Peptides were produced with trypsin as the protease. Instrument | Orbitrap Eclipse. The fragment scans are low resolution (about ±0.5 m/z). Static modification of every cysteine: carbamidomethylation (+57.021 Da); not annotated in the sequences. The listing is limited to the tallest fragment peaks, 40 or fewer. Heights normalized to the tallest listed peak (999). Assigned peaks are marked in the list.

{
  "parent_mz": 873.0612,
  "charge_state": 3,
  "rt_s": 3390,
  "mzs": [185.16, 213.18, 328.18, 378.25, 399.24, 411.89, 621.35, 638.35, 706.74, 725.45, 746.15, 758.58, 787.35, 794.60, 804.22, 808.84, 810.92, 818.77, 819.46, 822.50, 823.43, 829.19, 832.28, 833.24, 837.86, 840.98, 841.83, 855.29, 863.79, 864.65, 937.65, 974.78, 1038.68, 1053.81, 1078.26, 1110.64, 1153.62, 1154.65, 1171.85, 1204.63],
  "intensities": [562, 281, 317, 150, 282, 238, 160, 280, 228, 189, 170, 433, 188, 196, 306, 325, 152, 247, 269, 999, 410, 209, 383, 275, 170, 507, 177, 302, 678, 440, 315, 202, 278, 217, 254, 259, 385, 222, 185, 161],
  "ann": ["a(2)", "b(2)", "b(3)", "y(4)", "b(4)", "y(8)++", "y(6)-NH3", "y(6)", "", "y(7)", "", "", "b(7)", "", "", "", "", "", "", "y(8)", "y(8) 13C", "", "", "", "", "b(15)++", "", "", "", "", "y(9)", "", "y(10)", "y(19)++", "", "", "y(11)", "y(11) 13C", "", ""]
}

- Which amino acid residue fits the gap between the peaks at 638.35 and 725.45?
  The spacing of 87.10 matches serine (S), whose residue mass is 87.03.

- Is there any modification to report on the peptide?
  Yes. Modification entry: oxidation on M9 and oxidation on M19.

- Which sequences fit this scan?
  1. LVDAICDKM[+15.9949]SDSLDTDPSM[+15.9949]LGSSK (prob. 0.99)

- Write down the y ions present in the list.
  y4, y6, y7, y8, y9, y10, y11 and y19.

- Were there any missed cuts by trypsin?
  1, on the C-terminal side of K8.